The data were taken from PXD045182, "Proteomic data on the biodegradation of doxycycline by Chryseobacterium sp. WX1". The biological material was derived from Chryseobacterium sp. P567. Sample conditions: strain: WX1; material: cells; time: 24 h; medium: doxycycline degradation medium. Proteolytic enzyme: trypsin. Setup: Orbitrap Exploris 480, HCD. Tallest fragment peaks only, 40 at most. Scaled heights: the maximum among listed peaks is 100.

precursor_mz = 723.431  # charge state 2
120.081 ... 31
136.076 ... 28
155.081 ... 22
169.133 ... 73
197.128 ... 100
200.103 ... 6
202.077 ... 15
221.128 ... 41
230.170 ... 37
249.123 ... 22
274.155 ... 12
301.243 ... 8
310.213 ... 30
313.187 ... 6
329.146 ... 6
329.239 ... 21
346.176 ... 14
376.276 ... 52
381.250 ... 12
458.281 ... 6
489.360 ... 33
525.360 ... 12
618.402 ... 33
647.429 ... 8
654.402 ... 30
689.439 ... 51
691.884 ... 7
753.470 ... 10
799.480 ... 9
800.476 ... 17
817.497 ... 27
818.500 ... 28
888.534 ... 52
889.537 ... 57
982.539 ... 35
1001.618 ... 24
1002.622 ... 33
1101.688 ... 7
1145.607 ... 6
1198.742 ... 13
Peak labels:
120.081	imm(F)
221.128	a2
230.170	whole tag
249.123	b2
310.213	internal PVI
313.187	internal IAQ
329.146	internal QAE
346.176	b3
376.276	y1
381.250	internal PVIA
489.360	y2
618.402	y3
689.439	y4
799.480	y5-H2O
800.476	y5-NH3
817.497	y5
818.500	y5 M+1
888.534	y6
889.537	y6 M+1
1001.618	y7
Possible identities:
1) TFPVIAQAELK[+229.1629] - 99%
Molecular formula: C65[13C]4H113N14[15N]O18
Monoisotopic mass: 1444.8493 Da
Observed mass: 1444.847 Da
Order not fixed by the main ion series: T1-F2